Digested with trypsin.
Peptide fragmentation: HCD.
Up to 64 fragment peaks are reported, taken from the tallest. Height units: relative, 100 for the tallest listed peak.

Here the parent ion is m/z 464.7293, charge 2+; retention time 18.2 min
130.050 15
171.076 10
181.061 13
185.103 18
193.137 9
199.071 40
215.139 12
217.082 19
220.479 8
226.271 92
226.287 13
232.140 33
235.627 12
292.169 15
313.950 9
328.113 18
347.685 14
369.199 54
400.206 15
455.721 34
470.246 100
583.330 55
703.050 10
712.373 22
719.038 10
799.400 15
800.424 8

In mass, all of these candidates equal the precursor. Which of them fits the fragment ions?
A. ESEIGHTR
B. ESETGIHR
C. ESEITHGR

Option C.

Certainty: 0.99
Assigned peaks:
m/z 199.071: b2-H2O
m/z 215.139: int IT
m/z 217.082: b2
m/z 232.140: y2
m/z 235.627: y4^2
m/z 292.169: y5^2
m/z 328.113: b3-H2O
m/z 347.685: y6-H2O^2
m/z 369.199: y3
m/z 400.206: y7^2
m/z 455.721: parent-H2O^2
m/z 470.246: y4
m/z 583.330: y5
m/z 712.373: y6
m/z 799.400: y7